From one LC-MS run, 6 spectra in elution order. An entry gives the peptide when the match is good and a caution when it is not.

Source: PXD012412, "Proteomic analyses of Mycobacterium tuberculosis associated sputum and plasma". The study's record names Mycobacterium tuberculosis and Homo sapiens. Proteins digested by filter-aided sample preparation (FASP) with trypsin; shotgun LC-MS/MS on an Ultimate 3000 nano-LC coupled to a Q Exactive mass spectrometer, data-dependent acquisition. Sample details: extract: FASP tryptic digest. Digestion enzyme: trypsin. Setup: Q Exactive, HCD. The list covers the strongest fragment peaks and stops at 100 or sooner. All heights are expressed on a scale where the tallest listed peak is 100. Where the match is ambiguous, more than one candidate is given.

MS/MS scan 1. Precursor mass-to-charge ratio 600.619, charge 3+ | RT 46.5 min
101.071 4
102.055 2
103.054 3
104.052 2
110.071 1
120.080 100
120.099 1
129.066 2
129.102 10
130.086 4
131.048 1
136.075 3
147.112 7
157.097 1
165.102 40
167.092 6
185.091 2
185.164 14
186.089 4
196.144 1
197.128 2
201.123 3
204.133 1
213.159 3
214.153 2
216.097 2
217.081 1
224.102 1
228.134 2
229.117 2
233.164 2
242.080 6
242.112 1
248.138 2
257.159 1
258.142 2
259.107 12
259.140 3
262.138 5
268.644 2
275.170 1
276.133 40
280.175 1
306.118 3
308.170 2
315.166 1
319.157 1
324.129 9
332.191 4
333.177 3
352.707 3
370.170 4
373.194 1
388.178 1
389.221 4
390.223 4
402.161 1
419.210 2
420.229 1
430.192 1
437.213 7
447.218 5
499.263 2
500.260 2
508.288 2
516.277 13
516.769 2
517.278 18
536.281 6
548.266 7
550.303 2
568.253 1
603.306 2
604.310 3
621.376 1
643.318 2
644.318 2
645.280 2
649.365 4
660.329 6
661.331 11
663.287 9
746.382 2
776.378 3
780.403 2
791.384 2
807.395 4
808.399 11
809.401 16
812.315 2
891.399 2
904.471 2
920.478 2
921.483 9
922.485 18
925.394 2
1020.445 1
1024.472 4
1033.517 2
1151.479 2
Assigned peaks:
y1 +K	147.112
y2 +D	262.138
y3 +A	333.177
y3++	167.092
y4 +N	447.218
y5 +T	548.266
y6 +D	663.287
y7 +L	776.378
y8 +D	891.399
y9 +E	1020.445
y10 +M	1151.479
b2 +VI	213.159
b4 +EH(cam)	536.281
b4++	268.644
b5 +I	649.365
b6 +M	780.403
b8 +ED	1024.472
y1-H2O	129.102
y1-NH3	130.086
y3-H2O	315.166
y4-NH3	430.192
y6-H2O	645.280
a2	185.164
a4	508.288
Imm-E	102.055
Imm-M	104.052
Imm-H	110.071
Candidate sequences:
- VIEH(cam)IMEDLDTNADK [35%]
- (cam)-VIEHIMEDLDTNADK [25%]
- VIE(cam)HIMEDLDTNADK [10%]
The peaks do not settle the modification site.

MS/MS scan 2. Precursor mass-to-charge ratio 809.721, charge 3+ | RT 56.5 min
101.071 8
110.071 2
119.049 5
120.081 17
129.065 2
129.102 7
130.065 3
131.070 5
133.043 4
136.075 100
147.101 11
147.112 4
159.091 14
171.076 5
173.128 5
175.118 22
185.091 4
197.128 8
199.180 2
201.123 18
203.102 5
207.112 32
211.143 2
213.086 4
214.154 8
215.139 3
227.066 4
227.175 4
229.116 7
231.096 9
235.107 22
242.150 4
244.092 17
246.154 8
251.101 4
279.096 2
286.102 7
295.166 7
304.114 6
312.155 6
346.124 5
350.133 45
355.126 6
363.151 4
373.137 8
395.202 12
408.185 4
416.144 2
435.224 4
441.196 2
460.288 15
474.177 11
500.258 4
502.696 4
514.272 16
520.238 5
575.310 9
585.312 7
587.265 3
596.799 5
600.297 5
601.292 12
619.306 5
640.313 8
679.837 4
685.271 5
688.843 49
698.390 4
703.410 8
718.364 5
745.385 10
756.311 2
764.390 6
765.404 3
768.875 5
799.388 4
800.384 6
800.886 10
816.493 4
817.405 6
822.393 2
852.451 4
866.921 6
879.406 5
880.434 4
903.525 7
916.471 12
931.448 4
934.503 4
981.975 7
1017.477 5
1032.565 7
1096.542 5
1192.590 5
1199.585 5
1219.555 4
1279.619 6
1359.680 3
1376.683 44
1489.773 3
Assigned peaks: none made
Candidate sequences: none found

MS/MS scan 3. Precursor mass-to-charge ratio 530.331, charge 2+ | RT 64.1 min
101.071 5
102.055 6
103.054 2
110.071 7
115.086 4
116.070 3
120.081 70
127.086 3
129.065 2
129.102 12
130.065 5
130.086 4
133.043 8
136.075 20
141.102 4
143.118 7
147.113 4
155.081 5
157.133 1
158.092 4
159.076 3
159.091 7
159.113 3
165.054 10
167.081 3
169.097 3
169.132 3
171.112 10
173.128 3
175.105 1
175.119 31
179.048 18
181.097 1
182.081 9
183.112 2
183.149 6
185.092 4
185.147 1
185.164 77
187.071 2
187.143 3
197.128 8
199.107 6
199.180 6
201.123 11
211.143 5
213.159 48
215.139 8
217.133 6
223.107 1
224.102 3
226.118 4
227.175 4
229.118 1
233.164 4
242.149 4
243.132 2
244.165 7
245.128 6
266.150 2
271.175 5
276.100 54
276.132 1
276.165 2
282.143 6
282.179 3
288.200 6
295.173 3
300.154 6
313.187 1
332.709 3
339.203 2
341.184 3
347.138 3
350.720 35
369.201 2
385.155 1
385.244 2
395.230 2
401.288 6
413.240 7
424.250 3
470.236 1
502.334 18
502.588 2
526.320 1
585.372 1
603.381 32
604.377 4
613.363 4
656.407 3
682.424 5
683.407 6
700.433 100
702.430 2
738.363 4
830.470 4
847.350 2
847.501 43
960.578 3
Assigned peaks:
y1 +R	175.119
y2 +I	288.200
y3 +L	401.288
y4 +T	502.334
y5 +T	603.381
y6 +P	700.433
y6++	350.720
y7 +F	847.501
y7++	424.250
y8 +L	960.578
b2 +VL	213.159
y1-NH3	158.092
y2-NH3	271.175
y5-H2O	585.372
y6-H2O	682.424
y6-NH3	683.407
y7-NH3	830.470
a2	185.164
int PT-CO	171.112
int PT-H2O	181.097
int TL-CO	187.143
int TL-H2O	197.128
int PT	199.107
int LI-CO	199.180
int TL	215.139
int FP-CO	217.133
int LI	227.175
int FP	245.128
int PTT-H2O	282.143
int PTT	300.154
int PTTL	413.240
int PTTLI	526.320
Imm-F	120.081
Candidate sequences:
- VLFPTTLIR [99%]
Monoisotopic mass: 1058.6488 Da
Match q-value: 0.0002
Source protein: Protein LEG1 homolog (LEG1, Q6P5S2)

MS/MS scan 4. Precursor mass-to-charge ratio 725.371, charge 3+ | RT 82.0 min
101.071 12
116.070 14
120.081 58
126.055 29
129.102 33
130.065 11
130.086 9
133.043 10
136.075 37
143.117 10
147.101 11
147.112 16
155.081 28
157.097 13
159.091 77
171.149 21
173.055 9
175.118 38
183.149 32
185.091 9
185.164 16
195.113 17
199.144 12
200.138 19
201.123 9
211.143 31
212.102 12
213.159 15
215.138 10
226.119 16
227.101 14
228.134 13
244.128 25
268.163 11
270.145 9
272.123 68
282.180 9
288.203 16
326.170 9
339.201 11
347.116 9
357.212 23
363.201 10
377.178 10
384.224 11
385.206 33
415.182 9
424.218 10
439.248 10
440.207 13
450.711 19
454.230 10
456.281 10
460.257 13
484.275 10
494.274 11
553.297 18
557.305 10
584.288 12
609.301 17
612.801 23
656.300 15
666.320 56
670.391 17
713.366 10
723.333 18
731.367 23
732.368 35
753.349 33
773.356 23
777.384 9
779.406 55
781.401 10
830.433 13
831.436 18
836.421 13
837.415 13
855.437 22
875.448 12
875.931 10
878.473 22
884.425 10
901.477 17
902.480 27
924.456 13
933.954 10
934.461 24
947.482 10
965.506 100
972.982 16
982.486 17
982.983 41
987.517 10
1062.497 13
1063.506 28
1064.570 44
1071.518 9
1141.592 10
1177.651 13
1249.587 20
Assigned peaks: none made
Candidate sequences: no reliable match

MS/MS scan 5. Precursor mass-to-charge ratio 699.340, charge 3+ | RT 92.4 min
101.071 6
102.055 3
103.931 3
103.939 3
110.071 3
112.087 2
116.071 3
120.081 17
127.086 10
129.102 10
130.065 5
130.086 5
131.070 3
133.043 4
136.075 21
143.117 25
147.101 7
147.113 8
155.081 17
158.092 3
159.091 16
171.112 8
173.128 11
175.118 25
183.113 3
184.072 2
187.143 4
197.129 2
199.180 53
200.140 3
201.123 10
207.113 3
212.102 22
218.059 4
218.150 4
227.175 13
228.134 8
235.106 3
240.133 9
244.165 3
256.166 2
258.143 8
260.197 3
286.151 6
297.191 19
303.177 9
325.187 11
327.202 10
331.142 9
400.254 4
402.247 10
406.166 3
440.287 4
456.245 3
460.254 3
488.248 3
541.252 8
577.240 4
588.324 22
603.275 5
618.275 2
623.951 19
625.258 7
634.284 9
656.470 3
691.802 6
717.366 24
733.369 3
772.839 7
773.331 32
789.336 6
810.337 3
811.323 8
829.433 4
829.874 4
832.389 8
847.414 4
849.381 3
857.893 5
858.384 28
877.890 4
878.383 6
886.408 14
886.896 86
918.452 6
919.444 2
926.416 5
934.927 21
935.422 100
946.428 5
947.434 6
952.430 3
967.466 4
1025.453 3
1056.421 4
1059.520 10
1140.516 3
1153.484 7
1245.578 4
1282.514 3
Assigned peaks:
y1 +R	175.118
y2 +Q	303.177
y3 +V	402.247
y4 +W	588.324
y5 +E	717.366
y6 +D	832.389
y7 +N	946.428
y8 +L	1059.520
y10++ +AD(na)	634.284
y11++ +D	691.802
y12++ +Y	773.331
y13++ +I	829.874
y14++ +G	858.384
y15++ +G	886.896
y16++ +P	935.422
y16+++	623.951
b2 +II	227.175
b8	829.433
y1-NH3	158.092
y2-NH3	286.151
y14-H2O++	849.381
y15-H2O++	877.890
y15-NH3++	878.383
y16-H2O++	926.416
a2	199.180
int PG-CO	127.086
int GI-CO	143.117
int PG	155.081
int GI	171.112
int LN-CO	200.140
int PGG	212.102
int LN	228.134
int IPGG	325.187
int PGGIY	488.248
int PGGIYD	603.275
Imm-Q	101.071
Imm-E	102.055
Imm-R-NH3	112.087
Imm-Y	136.075
Imm-W	159.091
Candidate sequences:
- IIPGGIYDADLNDEWVQR and a sodium ion in place of a proton (+21.982 Da), position not fixed by the fragments [90%]
Source protein: Cystatin-S (CST4, P01036)

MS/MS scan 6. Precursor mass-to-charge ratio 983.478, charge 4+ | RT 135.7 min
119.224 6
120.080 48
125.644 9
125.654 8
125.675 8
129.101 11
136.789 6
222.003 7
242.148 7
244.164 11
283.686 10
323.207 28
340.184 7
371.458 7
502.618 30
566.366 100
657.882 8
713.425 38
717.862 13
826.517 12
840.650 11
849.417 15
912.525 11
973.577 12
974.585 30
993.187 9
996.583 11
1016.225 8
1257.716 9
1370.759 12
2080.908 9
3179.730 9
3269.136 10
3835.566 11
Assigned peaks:
y2 +PK	244.164
y5 +PPK	566.366
y5++	283.686
y6 +F	713.425
y7 +L	826.517
y8 +F	973.577
y13	1370.759
y1-H2O	129.101
int PPK	323.207
int PEL	340.184
Imm-F	120.080
y8 iso1	974.585
Candidate sequences:
- C(cam)PEPKSC(cam)DTPPPC(cam)PRC(cam)PAPELLGGPSVFLFPPKPK as its M+1 isotope [60%]